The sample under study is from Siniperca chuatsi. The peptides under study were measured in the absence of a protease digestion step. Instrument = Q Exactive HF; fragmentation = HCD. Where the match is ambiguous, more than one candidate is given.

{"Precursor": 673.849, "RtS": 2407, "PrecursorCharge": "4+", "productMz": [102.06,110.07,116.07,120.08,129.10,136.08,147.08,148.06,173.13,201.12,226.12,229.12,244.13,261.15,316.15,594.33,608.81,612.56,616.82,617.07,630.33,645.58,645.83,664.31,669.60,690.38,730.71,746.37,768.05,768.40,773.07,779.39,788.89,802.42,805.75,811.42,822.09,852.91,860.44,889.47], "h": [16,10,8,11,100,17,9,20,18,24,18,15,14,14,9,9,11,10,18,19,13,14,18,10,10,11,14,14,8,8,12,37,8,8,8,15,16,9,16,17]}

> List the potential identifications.
IDKVDEERYDLEAKVGKADKEIE [99%]

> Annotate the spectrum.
[(779.39, "y20+++"), (201.12, "a2"), (148.06, "y1"), (617.07, "y21++++ M+1"), (645.83, "y22++++ M+1"), (616.82, "y21++++"), (136.08, "imm(Y)"), (889.47, "y8"), (860.44, "y22+++"), (822.09, "y21+++"), (102.06, "imm(E)"), (811.42, "b21+++"), (229.12, "b2"), (261.15, "y2"), (746.37, "y19+++"), (645.58, "y22++++"), (669.60, "precursor-NH3++++"), (852.91, "b14++"), (594.33, "y11++"), (768.40, "b20+++"), (788.89, "b13++")]